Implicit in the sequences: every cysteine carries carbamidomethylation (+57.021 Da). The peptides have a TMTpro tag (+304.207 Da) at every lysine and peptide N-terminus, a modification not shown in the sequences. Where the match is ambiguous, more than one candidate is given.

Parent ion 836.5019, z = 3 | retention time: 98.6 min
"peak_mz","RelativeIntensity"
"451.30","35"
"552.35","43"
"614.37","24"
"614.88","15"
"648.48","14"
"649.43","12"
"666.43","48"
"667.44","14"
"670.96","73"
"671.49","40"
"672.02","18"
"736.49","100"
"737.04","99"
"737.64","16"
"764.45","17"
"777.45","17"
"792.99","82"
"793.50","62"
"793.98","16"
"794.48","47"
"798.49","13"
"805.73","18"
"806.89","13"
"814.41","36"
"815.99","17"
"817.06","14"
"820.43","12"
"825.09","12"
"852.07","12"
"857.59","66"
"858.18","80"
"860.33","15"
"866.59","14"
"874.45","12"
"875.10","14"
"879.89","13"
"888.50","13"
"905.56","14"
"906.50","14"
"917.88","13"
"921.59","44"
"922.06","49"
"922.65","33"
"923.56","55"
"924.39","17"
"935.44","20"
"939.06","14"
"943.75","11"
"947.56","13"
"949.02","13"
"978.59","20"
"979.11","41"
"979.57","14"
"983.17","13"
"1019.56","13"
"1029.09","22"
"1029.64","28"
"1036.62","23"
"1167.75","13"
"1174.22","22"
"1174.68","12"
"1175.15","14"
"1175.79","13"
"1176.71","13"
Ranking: {"KPFVFLMIEQNTK": "99%"}
Formula: C99[13C]21H194N20[15N]6O28S | Precursor error: +1.4 ppm | Explained intensity: 44% | Cleavages seen: 8 of 12 | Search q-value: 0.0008 | Peptide ends: one end was not made by the enzyme
Identified fragments: 451.30 (y1); 552.35 (y2); 614.37 (b5^2); 666.43 (y3); 667.44 (y3+i); 670.96 (b6^2); 736.49 (b7^2); 777.45 (y4-NH3); 792.99 (b8^2); 794.48 (y4); 857.59 (b9^2); 905.56 (y5-H2O); 906.50 (y5-NH3); 921.59 (b10^2); 923.56 (y5); 924.39 (y5+i); 978.59 (b11^2); 1029.09 (b12^2); 1036.62 (y6); 1167.75 (y7)

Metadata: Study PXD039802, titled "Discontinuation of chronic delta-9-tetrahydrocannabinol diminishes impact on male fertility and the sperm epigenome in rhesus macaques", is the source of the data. Source organism: Macaca mulatta. The sample: run type: fraction series; material: seminal fluid; mixed conditions: pre-THC, moderate THC, heavy THC and post-discontinuation samples plus pooled reference. The peptides come from proteins digested with trypsin. Data were collected on Orbitrap Fusion. Fragments were measured at unit resolution, so match them within 0.5 m/z.